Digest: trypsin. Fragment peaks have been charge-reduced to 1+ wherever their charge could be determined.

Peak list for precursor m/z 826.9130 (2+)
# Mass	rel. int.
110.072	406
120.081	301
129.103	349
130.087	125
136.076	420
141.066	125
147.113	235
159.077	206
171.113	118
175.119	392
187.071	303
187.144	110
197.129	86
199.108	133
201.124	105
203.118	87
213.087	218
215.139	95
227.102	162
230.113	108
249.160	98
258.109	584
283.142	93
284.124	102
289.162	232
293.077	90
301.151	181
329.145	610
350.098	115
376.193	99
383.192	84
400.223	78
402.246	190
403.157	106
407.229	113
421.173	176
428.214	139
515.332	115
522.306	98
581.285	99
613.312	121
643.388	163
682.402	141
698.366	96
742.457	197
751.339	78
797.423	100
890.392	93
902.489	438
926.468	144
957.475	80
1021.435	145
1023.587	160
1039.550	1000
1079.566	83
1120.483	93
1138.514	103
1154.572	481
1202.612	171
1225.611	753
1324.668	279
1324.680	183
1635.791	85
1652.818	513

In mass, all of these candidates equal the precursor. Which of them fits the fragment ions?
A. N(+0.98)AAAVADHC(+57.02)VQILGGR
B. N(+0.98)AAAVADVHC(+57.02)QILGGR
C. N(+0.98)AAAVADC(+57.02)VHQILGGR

N(+0.98)AAAVADHC(+57.02)VQILGGR, candidate A. Totals of matched b and y ions: 18 for A, 16 for B and 16 for C.

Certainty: 0.99
Annotation: imm. H at 110.072, a2 at 159.077, int(AV) at 171.113, y1 at 175.119, b2 at 187.071, a3 at 230.113, b3 at 258.109, y3 at 289.162, a4 at 301.151, b4 at 329.145, y4 at 402.246, b5 at 428.214, y5 at 515.332, y11++ at 613.312, y6 at 643.388, y13++ at 698.366, y7 at 742.457, b8 at 751.339, y8 at 902.489, y9 at 1039.550, b11-H2O at 1120.483, y10 at 1154.572, y11 at 1225.611, y12 at 1324.680, p at 1652.818